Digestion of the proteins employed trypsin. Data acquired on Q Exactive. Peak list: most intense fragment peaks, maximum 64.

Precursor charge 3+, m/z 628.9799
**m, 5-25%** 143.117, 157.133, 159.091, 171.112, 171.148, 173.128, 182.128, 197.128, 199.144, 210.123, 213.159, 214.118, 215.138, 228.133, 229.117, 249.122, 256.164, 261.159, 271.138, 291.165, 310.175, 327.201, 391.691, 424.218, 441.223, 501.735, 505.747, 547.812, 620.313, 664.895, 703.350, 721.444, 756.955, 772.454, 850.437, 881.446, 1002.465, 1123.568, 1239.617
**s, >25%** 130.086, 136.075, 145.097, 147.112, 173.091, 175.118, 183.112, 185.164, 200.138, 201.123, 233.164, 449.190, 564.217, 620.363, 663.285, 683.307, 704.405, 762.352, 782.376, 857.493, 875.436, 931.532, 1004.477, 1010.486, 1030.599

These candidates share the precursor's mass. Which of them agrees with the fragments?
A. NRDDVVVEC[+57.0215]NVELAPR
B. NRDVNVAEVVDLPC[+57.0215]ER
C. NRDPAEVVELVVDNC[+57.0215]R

C fits best. Totals of matched b and y ions: 1 for A, 1 for B and 15 for C.

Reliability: very high, 99%
Peak labels: y1 (175.118); y3 (449.190); y4 (564.217); y5 (663.285); y6 (762.352); y7 (875.436); y8 (1004.477); b6 (683.307); b7 (782.376); b7++ (391.691); b8 (881.446); b8++ (441.223); b9 (1010.486); b9++ (505.747); b10 (1123.568)